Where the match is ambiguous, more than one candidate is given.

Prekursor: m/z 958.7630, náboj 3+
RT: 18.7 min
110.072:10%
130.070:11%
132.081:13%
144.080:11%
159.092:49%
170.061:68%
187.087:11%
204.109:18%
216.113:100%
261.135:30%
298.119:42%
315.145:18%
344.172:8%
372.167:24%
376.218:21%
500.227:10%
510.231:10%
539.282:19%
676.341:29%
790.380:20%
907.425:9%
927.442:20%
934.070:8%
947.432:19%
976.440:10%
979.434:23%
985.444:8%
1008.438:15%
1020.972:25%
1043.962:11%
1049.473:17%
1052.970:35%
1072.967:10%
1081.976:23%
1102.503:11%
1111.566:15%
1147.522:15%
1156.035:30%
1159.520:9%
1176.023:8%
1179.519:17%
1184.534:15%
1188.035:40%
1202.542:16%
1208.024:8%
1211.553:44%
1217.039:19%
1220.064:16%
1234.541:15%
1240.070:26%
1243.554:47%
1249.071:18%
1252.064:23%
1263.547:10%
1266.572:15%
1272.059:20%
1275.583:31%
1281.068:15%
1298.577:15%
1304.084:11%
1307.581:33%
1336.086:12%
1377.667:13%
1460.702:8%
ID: [Carbamidomethyl]-WQQGNVFSC[Carbamidomethyl]SVM[Oxidation]HEALHNHYTQK
Conf.: 25%
Competing matches: something unlisted, probability 75%
Peaks accounted for:
Imm-H 110.072
Imm-W 159.092
a1+ 216.113
a2+ 344.172
b2+ 372.167
y3+ 376.218
b3+ 500.227
y4+ 539.282
y5+ 676.341
y6+ 790.380
y7+ 927.442
y16-CH4SO++ 947.432
y16++ 979.434
y17-CH4SO++ 1020.972
y17-H2O++ 1043.962
y17++ 1052.970
y18++ 1102.503
y9+ 1111.566
y20-CH4SO++ 1156.035
y19++ 1159.520
y20-NH3++ 1179.519
y20++ 1188.035
y21-CH4SO++ 1220.064
y21-NH3++ 1243.554
y21++ 1252.064
y22-NH3++ 1307.581
y11+ 1377.667
y12-CH4SO+ 1460.702

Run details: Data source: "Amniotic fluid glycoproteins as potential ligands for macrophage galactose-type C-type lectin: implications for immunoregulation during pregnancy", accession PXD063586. This sample is of Homo sapiens origin. The study tests whether human amniotic fluid glycoproteins bind the macrophage galactose-type C-type lectin (MGL, CLEC10A), a possible immunoregulatory route during pregnancy. Amniotic fluid proteins were isolated by MGL pull-down and by the GalNAc-binding lectins WFL and VVL, and identified by LC-MS/MS. MGL-isolated proteins were also separated by gel into fractions. Sample conditions: material: amniotic fluid. The digesting enzyme was trypsin. Instrument of acquisition: Orbitrap Exploris 480.